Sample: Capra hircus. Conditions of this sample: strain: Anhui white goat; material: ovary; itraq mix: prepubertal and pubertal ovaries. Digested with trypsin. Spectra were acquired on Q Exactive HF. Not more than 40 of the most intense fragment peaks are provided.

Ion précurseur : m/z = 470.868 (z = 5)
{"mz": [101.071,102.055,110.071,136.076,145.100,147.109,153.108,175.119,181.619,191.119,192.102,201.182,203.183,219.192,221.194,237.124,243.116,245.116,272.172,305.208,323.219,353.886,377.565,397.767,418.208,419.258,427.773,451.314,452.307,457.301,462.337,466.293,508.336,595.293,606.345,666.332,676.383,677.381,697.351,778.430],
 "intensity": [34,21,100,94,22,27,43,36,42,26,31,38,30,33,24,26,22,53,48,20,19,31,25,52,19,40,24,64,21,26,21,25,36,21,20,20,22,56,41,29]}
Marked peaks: 175.119 (y1); 272.172 (y2); 595.293 (y5); 666.332 (y6); 466.293 (b2^2); 353.886 (b3^3); 377.565 (b4^3); 192.102 (y3-18^2); 457.301 (b2-18^2); 101.071 (immonium Q); 102.055 (immonium E); 110.071 (immonium H)
Match: (+304.21)-K(+304.21)H(+57.02)QALQAEIAGHEPR
Match confidence: fair
Alternatives: (+304.21)-K(+304.21)HQALQAE(+57.02)IAGHEPR - speculative
The fragments leave the site open.
Observed mass: 2349.304 Da